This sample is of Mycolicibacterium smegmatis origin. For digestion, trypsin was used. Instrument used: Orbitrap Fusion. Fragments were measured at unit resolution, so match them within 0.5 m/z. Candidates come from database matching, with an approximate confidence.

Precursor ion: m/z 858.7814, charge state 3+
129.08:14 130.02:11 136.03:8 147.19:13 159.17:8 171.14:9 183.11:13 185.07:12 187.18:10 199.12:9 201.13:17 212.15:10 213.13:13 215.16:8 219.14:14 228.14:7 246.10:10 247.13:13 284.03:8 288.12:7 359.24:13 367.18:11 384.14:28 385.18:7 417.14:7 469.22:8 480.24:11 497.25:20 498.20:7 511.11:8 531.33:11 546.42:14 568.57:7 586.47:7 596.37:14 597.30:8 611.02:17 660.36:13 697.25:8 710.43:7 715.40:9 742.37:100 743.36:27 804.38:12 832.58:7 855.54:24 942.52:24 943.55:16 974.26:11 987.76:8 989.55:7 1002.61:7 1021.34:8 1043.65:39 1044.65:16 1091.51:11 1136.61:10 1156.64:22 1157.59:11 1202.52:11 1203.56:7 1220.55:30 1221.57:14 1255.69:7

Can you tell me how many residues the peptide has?
26 residues long.

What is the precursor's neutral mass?
Applying (m/z − 1.00728) × 3 yields 2573.322 Da.

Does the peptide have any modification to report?
No.

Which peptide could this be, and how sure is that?
VFGTGAEAASEAEVVITSLPNGDIVK (99%)

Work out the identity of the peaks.
y1-H2O at 129.08; y1 at 147.19; a2 at 219.14; y2-H2O at 228.14; y2 at 246.10; b2 at 247.13; y3 at 359.24; b8++ at 367.18; y5 at 531.33; b12++ at 546.42; b13++ at 611.02; b14++ at 660.36; b8-H2O at 715.40; y7 at 742.37; y7 isotope at 743.36; b9 at 804.38; y8 at 855.54; y9 at 942.52; y9 isotope at 943.55; y10 at 1043.65; y10 isotope at 1044.65; b12 at 1091.51; y11 at 1156.64; y11 isotope at 1157.59; b13-H2O at 1202.52; b13-H2O isotope at 1203.56; b13 at 1220.55; b13 isotope at 1221.57; y12 at 1255.69

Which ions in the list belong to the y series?
y1, y2, y3, y5, y7, y8, y9, y10, y11 and y12.

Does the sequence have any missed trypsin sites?
There are none.